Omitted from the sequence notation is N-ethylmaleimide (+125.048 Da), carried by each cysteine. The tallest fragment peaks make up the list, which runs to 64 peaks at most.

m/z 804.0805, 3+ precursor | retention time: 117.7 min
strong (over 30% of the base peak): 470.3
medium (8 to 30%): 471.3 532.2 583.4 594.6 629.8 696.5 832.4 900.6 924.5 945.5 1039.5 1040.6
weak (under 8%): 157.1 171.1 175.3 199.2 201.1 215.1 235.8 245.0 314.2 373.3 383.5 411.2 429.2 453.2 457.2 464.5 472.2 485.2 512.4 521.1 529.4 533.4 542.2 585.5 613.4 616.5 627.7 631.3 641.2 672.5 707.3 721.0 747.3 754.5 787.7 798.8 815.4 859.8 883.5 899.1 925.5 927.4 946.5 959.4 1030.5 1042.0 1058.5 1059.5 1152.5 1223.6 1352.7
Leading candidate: KDGNASGTTLLEALDCILPPTR 0.99
Elemental formula: C103H172N28O36S
Calculated mass: 2409.2210 Da
Precursor mass error: -0.5 ppm
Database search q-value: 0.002
Measured neutral mass: 2409.220 Da
Stretches of unproven order: K1-T9, P20-R22
Annotated peaks:
373.3 → y3
470.3 → y4
235.8 → y4++
583.4 → y5
696.5 → y6
924.5 → y7
1039.5 → y8
1152.5 → y9
1223.6 → y10
1352.7 → y11
832.4 → b9
945.5 → b10
1058.5 → b11
594.6 → b12++
629.8 → b13++
157.1 → y1-H2O
453.2 → y4-NH3
815.4 → b9-NH3
927.4 → b10-H2O
471.3 → y4 iso1
925.5 → y7 iso1
946.5 → b10 iso1
1040.6 → y8 iso1
1059.5 → b11 iso1

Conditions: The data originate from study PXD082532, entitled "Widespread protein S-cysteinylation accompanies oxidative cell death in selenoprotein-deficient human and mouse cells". The study's record names Homo sapiens and Mus musculus. Recorded for this sample: extract: in-gel tryptic digest. Digested with trypsin. The mass spectrometer used was Orbitrap Fusion Lumos, with HCD as the fragmentation method. Fragments were measured at unit resolution, so match them within 0.5 m/z.